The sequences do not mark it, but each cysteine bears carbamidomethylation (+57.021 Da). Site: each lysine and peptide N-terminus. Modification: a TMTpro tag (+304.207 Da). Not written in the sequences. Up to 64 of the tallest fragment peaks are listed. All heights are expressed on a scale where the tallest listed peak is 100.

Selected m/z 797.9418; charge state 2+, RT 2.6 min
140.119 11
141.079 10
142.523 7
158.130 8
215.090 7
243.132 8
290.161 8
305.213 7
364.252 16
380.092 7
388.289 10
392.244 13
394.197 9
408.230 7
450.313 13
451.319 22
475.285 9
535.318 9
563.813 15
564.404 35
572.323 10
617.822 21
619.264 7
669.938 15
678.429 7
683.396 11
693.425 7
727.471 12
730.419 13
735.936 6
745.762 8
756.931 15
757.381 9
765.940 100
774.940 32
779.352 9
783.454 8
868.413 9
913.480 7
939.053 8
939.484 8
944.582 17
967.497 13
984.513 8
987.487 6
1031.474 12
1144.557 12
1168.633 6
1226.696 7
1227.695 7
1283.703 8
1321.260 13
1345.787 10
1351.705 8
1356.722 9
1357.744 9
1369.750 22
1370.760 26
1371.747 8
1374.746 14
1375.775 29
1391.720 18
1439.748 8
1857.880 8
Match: SM[Oxidation]NSQYLK, 98%
Mods: oxidation on M2 | Chemical formula: C57[13C]14H117N13[15N]4O21S | Calculated mass: 1593.8682 Da | Precursor mass error: +0.5 ppm | Cleavages seen: 4 of 7 | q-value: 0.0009 | Residues whose order the peaks leave open: M2-Q5
Peaks accounted for: y(1) = 451.319, y(2) = 564.404, y(3) = 727.471, b(1) = 392.244, b(5) = 868.413, b(6) = 1031.474, b(7) = 1144.557, b(2)-CH4SO = 475.285, a(1) = 364.252, precursor-CH4SO++ = 765.940, whole tag = 305.213

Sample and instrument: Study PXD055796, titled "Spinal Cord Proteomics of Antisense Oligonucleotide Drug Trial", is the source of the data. The specimen is from Homo sapiens. Sample details: run type: fraction series; material: spinal cord tissue; extract: high-pH reversed-phase peptide fraction; fraction: 05. Peptides were produced with trypsin as the protease. Fragmentation was carried out by HCD, with Orbitrap Astral as the instrument.